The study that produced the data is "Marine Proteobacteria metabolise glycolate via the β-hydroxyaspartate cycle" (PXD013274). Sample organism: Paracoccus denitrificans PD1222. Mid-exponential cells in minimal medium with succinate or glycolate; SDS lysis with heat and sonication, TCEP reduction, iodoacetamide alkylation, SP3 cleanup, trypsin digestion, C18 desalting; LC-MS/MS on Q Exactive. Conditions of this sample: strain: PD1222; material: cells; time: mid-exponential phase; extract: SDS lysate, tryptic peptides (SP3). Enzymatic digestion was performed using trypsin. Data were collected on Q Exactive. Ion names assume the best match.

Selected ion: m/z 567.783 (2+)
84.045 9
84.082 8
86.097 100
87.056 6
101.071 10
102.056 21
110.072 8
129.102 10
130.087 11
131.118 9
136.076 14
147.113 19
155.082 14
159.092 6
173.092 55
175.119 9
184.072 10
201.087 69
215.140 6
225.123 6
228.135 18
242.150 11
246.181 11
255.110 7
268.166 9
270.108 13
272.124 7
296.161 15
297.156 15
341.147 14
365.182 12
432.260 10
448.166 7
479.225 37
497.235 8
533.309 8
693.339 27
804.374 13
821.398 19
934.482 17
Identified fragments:
147.11: y1 +K
246.18: y2 +V
432.26: y3 +W
533.31: y4 +T
693.34: y5 +C(cam)
821.40: y6 +Q
934.48: y7 +L
201.09: b2 +AE
129.10: y1-H2O
130.09: y1-NH3
804.37: y6-NH3
296.16: b3-H2O
173.09: a2
242.15: internal-LQ
448.17: internal-C(cam)TW
84.05: imm E-H2O
84.08: imm K-NH3
86.10: imm L/I
101.07: imm Q
102.06: imm E
159.09: imm W
Candidate peptides:
  AELQC(cam)TWVK	99%
Monoisotopic mass: 1133.5539 Da
Intensity explained: 67%
Bonds covered: 7 of 8
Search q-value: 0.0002
Source protein: Amino acid ABC transporter substrate-binding protein, PAAT family (Pden_3705, A1B8C8)
Taxon: Paracoccus denitrificans
Order not shown by the fragments: A1-E2